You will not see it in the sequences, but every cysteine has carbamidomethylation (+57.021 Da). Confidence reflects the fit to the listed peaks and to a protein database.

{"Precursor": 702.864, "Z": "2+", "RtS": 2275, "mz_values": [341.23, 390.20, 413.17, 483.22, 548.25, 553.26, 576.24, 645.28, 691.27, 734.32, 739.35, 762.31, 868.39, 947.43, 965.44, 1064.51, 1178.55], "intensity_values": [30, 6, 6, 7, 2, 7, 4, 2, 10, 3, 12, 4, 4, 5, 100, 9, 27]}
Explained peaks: 390.20 is y4, 483.22 is y8 2+, 553.26 is y5, 576.24 is internal-PEWY, 739.35 is y6, 762.31 is internal-PEWYDA, 868.39 is y7, 947.43 is y8-H2O, 965.44 is y8, 1064.51 is y9, 1178.55 is y10
Plausible peptides:
1. IINVPEWYDAGK, high, 99%
Modified residues: none
Chemical formula: C66H97N15O19
Theoretical neutral mass: 1403.7085 Da
Order not shown by the fragments: D9-K12

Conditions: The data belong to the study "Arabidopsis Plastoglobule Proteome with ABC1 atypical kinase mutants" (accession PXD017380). In terms of species, the sample is from Arabidopsis thaliana. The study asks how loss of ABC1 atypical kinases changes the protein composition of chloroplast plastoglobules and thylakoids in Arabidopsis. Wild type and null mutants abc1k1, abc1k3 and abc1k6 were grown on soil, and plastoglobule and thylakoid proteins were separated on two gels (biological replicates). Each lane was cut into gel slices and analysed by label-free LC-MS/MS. Sample details: strain: Col-0; time: 2.5 weeks growth; medium: soil, 16 hour photoperiod. Proteins were subjected to digestion with trypsin. These spectra were measured on Q Exactive.